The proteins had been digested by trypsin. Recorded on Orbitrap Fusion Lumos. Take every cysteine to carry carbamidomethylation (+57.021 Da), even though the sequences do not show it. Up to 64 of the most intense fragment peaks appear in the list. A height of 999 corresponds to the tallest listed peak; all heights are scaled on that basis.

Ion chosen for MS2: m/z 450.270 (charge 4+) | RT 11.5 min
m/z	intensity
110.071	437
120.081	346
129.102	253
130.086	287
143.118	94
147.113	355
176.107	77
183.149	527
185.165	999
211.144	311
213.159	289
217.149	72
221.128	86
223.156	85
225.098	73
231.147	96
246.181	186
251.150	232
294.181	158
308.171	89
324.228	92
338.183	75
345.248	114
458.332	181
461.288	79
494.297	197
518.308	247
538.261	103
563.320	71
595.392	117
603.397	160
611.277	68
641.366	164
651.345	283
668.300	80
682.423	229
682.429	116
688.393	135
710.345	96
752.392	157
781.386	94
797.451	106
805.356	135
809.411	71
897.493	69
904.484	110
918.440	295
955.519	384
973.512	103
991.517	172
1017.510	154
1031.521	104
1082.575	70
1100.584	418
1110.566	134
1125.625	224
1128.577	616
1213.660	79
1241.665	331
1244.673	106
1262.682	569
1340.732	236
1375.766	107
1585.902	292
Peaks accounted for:
- y1 +K, 147.113
- y2 +V, 246.181
- y3 +V, 345.248
- y4 +L, 458.332
- y5 +H, 595.392
- y6 +S, 682.423
- y7 +D, 797.451
- y9 +GT, 955.519
- y11 +GL, 1125.625
- y11(2+), 563.320
- y12 +H, 1262.682
- y13 +L, 1375.766
- y13(2+), 688.393
- y15 +PI, 1585.902
- b2 +VL, 213.159
- b13, 1340.732
- y1-H2O, 129.102
- y1-NH3, 130.086
- y12-H2O, 1244.673
- a2, 185.165
- LP-CO internal, 183.149
- LP internal, 211.144
- LH-CO internal, 223.156
- SH internal, 225.098
- LH internal, 251.150
- LHG internal, 308.171
- LPI internal, 324.228
- SHL internal, 338.183
- PILH internal, 461.288
- PILHG internal, 518.308
- Imm-H, 110.071
Candidate: VLPILHGLGTDSHLVVK - 0.99
Matched intensity: 59% | Bond coverage: 12 of 16 | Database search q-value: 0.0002 | Precursor neutral mass: 1797.051 Da | Residues the ladder does not order: V1-L2, P3-I4, G7-L8, G9-T10